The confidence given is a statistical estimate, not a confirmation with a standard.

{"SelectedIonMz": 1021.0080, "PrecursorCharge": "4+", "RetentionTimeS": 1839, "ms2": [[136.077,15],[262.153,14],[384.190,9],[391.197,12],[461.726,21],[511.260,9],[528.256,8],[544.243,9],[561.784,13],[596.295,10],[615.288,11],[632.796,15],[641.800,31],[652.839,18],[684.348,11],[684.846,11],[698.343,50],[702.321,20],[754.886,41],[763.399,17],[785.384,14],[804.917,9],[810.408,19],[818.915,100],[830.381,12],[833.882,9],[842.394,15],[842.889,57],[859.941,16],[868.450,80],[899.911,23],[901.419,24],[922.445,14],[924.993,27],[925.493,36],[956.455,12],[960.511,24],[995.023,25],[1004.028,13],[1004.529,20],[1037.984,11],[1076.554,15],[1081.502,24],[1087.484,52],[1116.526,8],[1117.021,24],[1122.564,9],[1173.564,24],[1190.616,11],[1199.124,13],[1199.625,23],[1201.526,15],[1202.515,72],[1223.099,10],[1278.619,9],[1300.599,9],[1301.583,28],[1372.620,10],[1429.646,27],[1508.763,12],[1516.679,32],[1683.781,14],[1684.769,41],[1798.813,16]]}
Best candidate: QRLEEEHVTC[Carbamidomethyl]LLQVLASYINPASGAVN[Deamidated]GEAQSSHESR [98%]
Mods: carbamidomethylation on C10 and deamidation on N27
Monoisotopic mass: 4079.9607 Da
Precursor error: +10.3 ppm
Bond coverage: 28 of 36
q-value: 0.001
Matched peaks: 818.915 b13++, 868.450 b14++, 1202.515 y11, 842.889 y17++, 1087.484 y10, 698.343 b11++, 754.886 b12++, 1684.769 y17, 925.493 b15++ isotope, 1516.679 y15, 641.800 b10++, 1301.583 y12, 1429.646 y14, 924.993 b15++, 995.023 b17-H2O++, 1081.502 y21++, 1117.021 y22++, 1173.564 y23++, 901.419 y8, 960.511 b16++, 899.911 y18++, 1199.625 b20++ isotope, 461.726 b7++, 1004.529 b17++ isotope, 702.321 y6, 810.408 b13-NH3++, 859.941 b14-NH3++, 1798.813 y18, 632.796 b10-H2O++, 1076.554 b18-H2O++, 136.077 immonium Y, 922.445 b7, 785.384 b6, 262.153 y2, 1004.028 b17++, 1199.124 b20++, 561.784 b9++, 830.381 y7, 956.455 y19++, 1508.763 b12, 391.197 y3, 1190.616 b20-NH3++, 1037.984 y20++, 615.288 y5, 1372.620 y13, 1223.099 y24++, 511.260 b8++, 1278.619 y25-NH3++, 384.190 b6-H2O++, 1122.564 b9, 833.882 y17-H2O++, 544.243 y10++, 528.256 y4

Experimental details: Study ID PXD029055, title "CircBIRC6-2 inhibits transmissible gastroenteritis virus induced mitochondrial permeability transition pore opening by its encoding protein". The sample was prepared from Sus scrofa domesticus. Experimental condition: strain: IPEC-J2; material: cells; genotype: overexpression of Flag-BIRC6-236aa; treatment: TGEV infection; dose: 1 MOI; time: 12 h after infection. The digesting enzyme was trypsin. Recorded with HCD fragmentation (instrument: Orbitrap Fusion Lumos).